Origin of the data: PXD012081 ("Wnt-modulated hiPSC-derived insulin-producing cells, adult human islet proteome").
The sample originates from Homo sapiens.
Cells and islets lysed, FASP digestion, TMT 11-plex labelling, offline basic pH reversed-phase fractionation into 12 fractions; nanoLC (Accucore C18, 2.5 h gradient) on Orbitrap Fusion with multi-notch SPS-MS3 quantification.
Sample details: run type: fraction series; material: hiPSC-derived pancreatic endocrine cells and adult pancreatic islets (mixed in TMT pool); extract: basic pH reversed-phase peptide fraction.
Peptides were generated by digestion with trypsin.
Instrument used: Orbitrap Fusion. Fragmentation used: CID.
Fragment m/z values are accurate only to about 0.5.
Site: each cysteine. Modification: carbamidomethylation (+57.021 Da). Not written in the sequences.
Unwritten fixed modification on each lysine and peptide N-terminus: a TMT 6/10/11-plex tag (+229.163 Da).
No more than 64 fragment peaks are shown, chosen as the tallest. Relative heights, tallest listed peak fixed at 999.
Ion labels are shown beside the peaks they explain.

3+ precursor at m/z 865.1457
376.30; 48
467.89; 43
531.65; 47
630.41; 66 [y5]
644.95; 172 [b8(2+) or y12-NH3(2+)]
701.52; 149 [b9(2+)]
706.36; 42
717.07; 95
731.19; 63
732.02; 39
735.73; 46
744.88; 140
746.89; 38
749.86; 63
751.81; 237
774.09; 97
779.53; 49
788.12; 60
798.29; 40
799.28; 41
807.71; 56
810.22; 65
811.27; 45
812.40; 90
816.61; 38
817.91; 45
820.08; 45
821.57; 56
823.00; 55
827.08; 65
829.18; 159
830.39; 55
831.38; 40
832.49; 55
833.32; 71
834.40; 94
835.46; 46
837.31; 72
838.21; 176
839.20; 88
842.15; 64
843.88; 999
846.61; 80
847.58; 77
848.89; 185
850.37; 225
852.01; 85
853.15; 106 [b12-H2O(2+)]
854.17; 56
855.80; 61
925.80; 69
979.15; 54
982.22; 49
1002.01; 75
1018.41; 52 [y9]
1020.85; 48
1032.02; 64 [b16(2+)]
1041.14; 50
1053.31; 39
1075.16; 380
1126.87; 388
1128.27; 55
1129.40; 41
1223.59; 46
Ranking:
  SKPYPGAELSSM(+15.99)GAIVWAVR (prob. 90%)
Mods: oxidation on M12
Molecular formula: C112[13C]8H191N27[15N]2O32S
Backbone bonds with an ion: 4 of 19
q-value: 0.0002
Organism: Homo sapiens
Order taken from the database: S1-L9, M12-I15, W17-R20